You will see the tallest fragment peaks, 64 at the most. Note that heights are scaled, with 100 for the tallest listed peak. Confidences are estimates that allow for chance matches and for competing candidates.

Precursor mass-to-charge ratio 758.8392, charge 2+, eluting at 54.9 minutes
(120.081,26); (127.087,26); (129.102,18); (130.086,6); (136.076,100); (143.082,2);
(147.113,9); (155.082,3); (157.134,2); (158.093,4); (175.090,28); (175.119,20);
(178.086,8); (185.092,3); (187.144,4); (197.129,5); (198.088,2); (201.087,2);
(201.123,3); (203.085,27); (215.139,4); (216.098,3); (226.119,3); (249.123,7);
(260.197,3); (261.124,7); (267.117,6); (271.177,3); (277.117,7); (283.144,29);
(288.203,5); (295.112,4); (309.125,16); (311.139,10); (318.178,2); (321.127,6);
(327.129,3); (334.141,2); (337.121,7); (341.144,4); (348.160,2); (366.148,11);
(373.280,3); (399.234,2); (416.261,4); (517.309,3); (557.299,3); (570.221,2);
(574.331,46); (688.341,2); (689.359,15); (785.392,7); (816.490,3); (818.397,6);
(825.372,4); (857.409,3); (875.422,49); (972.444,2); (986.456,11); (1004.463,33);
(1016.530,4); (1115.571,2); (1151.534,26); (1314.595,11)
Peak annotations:
mz,ion
175.119,y1 +R
288.203,y2 +I
416.261,y3 +Q
517.309,y4 +T
574.331,y5 +G
689.359,y6 +N(deam)
818.397,y7 +E
875.422,y8 +G
1004.463,y9 +E
1151.534,y10 +F
1314.595,y11 +Y
203.085,b2 +AM
366.148,b3 +Y
158.093,y1-17
271.177,y2-17
399.234,y3-17
557.299,y5-17
857.409,y8-18
986.456,y9-18
175.090,a2
249.123,int FE-28
267.117,int MY-28
277.117,int FE
283.144,int YF-28
295.112,int MY
311.139,int YF
334.141,int FEG
120.081,imm(F)
136.076,imm(Y)
Call: AMYFEGEN(deam)GTQIR (99%)
PTMs: deamidation on N8
Chemical formula: C65H97N17O23S
Mass error: -1.7 ppm
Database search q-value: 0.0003
Taxon: Treponema denticola
Order not fixed by the main ion series: A1-M2

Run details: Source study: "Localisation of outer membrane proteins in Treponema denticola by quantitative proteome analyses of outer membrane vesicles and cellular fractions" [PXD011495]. The sample analysed here came from Treponema denticola ATCC 35405. Proteins were digested with trypsin. The data come from Q Exactive.